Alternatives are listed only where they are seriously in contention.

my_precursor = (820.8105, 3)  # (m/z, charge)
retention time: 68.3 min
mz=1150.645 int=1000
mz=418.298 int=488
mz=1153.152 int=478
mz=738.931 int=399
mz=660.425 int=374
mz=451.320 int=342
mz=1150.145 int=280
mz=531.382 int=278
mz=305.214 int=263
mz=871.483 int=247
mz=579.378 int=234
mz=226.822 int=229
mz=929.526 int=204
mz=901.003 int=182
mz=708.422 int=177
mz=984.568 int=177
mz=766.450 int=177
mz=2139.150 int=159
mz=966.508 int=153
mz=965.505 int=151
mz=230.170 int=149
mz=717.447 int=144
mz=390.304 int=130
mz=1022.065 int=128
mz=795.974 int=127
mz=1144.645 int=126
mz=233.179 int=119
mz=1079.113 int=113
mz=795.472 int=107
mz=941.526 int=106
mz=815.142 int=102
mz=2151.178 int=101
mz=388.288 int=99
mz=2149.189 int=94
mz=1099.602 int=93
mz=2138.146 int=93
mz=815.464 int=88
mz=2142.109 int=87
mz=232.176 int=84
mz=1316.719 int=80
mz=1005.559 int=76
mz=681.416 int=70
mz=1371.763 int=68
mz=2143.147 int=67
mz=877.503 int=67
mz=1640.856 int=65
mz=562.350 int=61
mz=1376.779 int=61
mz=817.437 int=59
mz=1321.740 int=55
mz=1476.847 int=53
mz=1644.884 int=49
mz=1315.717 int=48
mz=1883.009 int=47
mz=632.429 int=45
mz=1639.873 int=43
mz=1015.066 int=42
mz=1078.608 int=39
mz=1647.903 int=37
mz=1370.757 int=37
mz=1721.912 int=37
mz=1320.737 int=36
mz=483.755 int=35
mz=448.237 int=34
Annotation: 305.214: cleaved tag; 390.304: a1; 418.298: b1; 451.320: y1; 531.382: b2; 562.350: y2-NH3; 579.378: y2; 632.429: a3; 660.425: b3; 681.416: b7 2+; 708.422: y3; 717.447: b4; 738.931: b8 2+; 766.450: y7 2+; 795.472: b9 2+; 795.974: b9 2+ M+1; 815.142: prec-NH3 3+; 871.483: y4; 901.003: y10 2+; 929.526: b6; 941.526: b11 2+; 984.568: y5; 1005.559: b12 2+; 1022.065: y12 2+; 1099.602: y6; 1476.847: b8
ID: (tmtpro)-LLEGPDK(tmtpro)DIYEQK(tmtpro)
Match confidence: 99%
Mods: a TMTpro tag on the N-terminus, a TMTpro tag on K7 and a TMTpro tag on K13; Calculated monoisotopic mass: 2459.4093 Da; Backbone bonds with an ion: 11 of 12; Observed mass: 2459.410 Da; Order not fixed by the main ion series: P5-D6

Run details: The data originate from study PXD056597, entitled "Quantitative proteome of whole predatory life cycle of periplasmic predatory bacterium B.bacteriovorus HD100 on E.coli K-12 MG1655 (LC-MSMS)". The sample derives from Bdellovibrio bacteriovorus HD100. The sample: strain: HD100 and K-12 MG1655; material: cell pellet; genotype: wild type; medium: Ca/HEPES buffer. Proteins were cut into peptides with trypsin. Recorded on Orbitrap Fusion Lumos.